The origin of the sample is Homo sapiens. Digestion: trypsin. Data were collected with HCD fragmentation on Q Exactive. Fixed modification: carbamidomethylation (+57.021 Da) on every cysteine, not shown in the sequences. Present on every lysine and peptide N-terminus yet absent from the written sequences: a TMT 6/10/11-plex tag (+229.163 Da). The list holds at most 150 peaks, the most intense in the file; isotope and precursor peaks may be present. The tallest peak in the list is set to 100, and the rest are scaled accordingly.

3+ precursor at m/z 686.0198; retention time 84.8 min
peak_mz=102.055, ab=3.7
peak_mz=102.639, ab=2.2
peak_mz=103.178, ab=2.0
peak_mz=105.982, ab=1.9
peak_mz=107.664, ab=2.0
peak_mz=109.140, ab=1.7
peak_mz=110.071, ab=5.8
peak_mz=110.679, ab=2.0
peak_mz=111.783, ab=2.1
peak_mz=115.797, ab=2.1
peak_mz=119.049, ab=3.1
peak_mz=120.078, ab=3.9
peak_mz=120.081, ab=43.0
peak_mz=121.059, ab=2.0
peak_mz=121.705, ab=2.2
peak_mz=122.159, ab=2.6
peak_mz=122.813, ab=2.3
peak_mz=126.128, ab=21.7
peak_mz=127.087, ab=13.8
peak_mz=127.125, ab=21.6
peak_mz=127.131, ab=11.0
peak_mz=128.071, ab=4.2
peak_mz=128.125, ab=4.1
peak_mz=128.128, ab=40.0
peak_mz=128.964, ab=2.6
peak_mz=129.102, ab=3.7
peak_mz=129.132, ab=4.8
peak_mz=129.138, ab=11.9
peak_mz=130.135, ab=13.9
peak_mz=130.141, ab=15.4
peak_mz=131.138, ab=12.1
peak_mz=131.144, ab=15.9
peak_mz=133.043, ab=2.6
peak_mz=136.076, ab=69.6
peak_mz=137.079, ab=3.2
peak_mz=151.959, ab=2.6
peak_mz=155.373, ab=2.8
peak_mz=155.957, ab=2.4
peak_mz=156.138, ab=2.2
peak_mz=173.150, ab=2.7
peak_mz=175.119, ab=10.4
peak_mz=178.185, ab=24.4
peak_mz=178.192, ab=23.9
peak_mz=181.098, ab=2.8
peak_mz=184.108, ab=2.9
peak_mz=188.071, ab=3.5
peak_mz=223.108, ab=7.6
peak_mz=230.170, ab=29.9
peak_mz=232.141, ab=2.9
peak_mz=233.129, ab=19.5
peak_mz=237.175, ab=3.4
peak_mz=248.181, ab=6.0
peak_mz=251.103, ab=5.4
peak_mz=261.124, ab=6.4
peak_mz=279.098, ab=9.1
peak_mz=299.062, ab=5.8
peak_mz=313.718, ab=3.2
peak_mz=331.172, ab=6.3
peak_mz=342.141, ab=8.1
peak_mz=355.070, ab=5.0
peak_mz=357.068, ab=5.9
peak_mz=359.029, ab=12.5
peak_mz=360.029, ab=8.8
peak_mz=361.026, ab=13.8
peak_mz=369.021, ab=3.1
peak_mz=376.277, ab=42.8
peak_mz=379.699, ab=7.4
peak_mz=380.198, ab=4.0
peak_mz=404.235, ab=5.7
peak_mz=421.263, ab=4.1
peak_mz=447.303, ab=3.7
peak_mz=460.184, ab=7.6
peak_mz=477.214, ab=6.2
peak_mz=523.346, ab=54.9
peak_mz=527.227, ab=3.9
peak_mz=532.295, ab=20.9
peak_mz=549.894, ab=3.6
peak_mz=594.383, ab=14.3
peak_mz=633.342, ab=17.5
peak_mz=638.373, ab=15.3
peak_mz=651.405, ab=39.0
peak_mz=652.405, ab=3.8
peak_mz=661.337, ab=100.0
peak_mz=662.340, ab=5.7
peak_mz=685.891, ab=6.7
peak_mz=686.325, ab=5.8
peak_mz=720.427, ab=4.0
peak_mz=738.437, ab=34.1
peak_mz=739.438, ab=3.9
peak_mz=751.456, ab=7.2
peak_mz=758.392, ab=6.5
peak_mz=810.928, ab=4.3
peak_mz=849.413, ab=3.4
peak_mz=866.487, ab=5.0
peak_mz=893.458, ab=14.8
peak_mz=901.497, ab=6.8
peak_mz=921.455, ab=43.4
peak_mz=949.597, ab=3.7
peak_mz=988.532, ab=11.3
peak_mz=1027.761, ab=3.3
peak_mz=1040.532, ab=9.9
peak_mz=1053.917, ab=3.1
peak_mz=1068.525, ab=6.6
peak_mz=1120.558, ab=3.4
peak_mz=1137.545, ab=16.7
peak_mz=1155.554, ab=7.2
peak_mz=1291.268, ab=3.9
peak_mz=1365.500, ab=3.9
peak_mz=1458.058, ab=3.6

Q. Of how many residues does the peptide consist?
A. 14 amino acid residues.

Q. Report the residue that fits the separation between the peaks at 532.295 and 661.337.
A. They sit 129.042 apart, and that matches glutamate (E) (residue mass 129.043).

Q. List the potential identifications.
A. SSQEPYFSYSGAFK 99%

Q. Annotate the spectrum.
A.
102.055	immonium E
120.081	immonium F
126.128	reporter
127.125	reporter
127.131	reporter
128.125	reporter
128.128	reporter
129.132	reporter
129.138	reporter
130.135	reporter
130.141	reporter
131.138	reporter
131.144	reporter
136.076	immonium Y
137.079	immonium Y 13C
223.108	int. SY-CO
230.170	tag ion
233.129	int. PY-CO
251.103	int. SY
261.124	int. PY
376.277	y1
404.235	b2
523.346	y2
532.295	b3
594.383	y3
633.342	a4
651.405	y4
652.405	y4 13C
661.337	b4
662.340	b4 13C
720.427	y5-H2O
738.437	y5
739.438	y5 13C
758.392	b5
893.458	a6
901.497	y6
921.455	b6
988.532	y7
1040.532	a7
1068.525	b7
1137.545	b8-H2O
1155.554	b8

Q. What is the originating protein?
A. Lactotransferrin (LTF, P02788), residues 203 to 216.

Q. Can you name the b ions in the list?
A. b2, b3, b4, b5, b6, b7 and b8.